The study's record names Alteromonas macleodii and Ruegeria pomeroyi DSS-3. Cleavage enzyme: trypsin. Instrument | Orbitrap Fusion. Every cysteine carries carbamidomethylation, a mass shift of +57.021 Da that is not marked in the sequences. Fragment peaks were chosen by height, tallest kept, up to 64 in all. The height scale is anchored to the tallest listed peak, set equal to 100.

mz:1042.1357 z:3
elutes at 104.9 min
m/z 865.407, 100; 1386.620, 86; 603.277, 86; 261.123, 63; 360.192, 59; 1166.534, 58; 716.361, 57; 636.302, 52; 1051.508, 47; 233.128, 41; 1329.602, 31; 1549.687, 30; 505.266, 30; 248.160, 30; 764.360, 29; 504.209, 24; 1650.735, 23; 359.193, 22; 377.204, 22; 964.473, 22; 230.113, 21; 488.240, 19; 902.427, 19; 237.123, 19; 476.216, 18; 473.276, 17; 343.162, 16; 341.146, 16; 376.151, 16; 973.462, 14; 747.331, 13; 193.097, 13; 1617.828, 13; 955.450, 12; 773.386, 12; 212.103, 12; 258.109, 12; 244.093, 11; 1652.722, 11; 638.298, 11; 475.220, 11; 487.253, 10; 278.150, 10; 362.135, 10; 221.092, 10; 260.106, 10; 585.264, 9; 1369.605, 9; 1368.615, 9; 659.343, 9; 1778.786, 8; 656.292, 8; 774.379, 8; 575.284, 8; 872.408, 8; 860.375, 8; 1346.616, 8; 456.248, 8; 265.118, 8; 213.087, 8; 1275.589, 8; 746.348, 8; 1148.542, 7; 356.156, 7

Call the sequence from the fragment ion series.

Charge 3+ and m/z 1042.1357 put the neutral mass of the precursor at 3123.385 Da.

The y ladder begins at 19.018 (water plus a proton) and is read from the C-terminus:
y2 248.160: +229.142 = a mass that would fit K + T
y3 377.204: +129.044 = E
y4 505.266: +128.062 = Q
y5 636.302: +131.036 = M
y6 764.360: +128.058 = Q
y7 865.407: +101.047 = T
y8 964.473: +99.066 = V
y9 1051.508: +87.035 = S
y10 1166.534: +115.026 = D
y11 1329.602: +163.068 = Y
y12 1386.620: +57.018 = G
y13 1549.687: +163.067 = Y
y14 1650.735: +101.048 = T
y15 1778.786: +128.051 = Q
From the final y ion to the whole peptide (MH+): 1345.61 = residues left unassigned

With a proton (1.007) as the starting point, the b ladder from the N-terminus reads:
b 244.093: +243.086 = a mass that would fit D + Q, or E + N, or G + W
b 341.146: +97.053 = P
b 504.209: +163.063 = Y
b 603.277: +99.068 = V
b 716.361: +113.084 = L/I
b 773.386: +57.025 = G
b 902.427: +129.041 = E
b 973.462: +71.035 = A
b 1275.589: +302.127 = residues left unassigned
b 1346.616: +71.027 = A

These singly charged ions give only part of the sequence: {243.086}PYVLGEA{302.127}AQTYGYDSVTQMQE{229.142}. L = Leu or Ile.

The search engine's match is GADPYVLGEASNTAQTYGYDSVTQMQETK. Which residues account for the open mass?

The gap of 243.086 is GAD, calculated 243.086.
The gap of 302.127 is SNT, calculated 302.123.
The gap of 229.142 is TK, calculated 229.143.
Calculated mass 3123.398 Da; observed 3123.385 Da.

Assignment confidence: firm
Assigned peaks: 193.097 internal YG-CO, 212.103 internal QT-H2O, 213.087 internal DP, 221.092 internal YG, 230.113 internal QT, 233.128 internal PY-CO, 237.123 internal TY-CO, 244.093 b3, 248.160 y2, 258.109 internal QE, 260.106 internal QM, 261.123 internal PY, 265.118 internal TY, 341.146 b4, 359.193 y3-H2O, 360.192 internal PYV, 376.151 internal DPY, 377.204 y3, 473.276 internal PYVL, 475.220 internal DPYV, 476.216 a5, 487.253 y4-H2O, 488.240 y4-NH3, 504.209 b5, 505.266 y4, 575.284 a6, 585.264 b6-H2O, 603.277 b6, 636.302 y5, 656.292 y11-H2O^2, 659.343 internal PYVLGE, 716.361 b7, 746.348 y6-H2O, 747.331 y6-NH3, 764.360 y6, 773.386 b8, 865.407 y7, 902.427 b9, 955.450 b10-H2O, 964.473 y8, 973.462 b10, 1051.508 y9, 1166.534 y10, 1275.589 b13, 1329.602 y11, 1346.616 b14, 1368.615 y12-H2O, 1369.605 y12-NH3, 1386.620 y12, 1549.687 y13, 1650.735 y14, 1778.786 y15